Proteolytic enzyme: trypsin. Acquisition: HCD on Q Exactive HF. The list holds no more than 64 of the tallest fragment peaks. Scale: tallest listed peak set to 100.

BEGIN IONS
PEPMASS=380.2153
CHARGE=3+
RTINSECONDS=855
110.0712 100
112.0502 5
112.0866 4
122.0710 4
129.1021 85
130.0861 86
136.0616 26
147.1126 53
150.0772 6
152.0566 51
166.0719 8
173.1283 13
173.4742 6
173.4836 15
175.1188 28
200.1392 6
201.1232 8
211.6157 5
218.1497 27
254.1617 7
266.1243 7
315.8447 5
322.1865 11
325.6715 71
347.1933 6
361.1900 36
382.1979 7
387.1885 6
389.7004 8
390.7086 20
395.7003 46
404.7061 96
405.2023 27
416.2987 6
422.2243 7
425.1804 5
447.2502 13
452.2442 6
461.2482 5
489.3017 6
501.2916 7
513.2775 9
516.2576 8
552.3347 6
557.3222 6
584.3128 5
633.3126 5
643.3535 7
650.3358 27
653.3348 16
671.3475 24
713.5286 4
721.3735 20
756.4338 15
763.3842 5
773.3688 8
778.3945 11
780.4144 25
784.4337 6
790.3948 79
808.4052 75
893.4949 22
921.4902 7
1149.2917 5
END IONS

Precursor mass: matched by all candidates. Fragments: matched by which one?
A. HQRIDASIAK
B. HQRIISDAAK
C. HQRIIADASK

A: HQRIDASIAK. A count of matched b and y ions gives 15 for A, 8 for B and 5 for C.

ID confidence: firm, 99%
Matched peaks:
110.0712  H immonium
404.7061  b7^2+
130.0861  y1-NH3
129.1021  y1-H2O
790.3948  b7-H2O
808.4052  b7
325.6715  b5^2+
147.1126  y1
395.7003  b7-H2O^2+
361.1900  b6^2+
405.2023  b3-NH3
650.3358  b5
218.1497  y2
780.4144  a7
893.4949  a8
721.3735  b6
513.2775  QRID internal
201.1232  y2-NH3
422.2243  b3
921.4902  b8
501.2916  y9^2+
266.1243  b2
200.1392  y2-H2O
489.3017  y5
387.1885  IDAS internal
452.2442  b8-H2O^2+
461.2482  b8^2+
633.3126  b5-NH3
211.6157  b3^2+
112.0866  R-NH3 immonium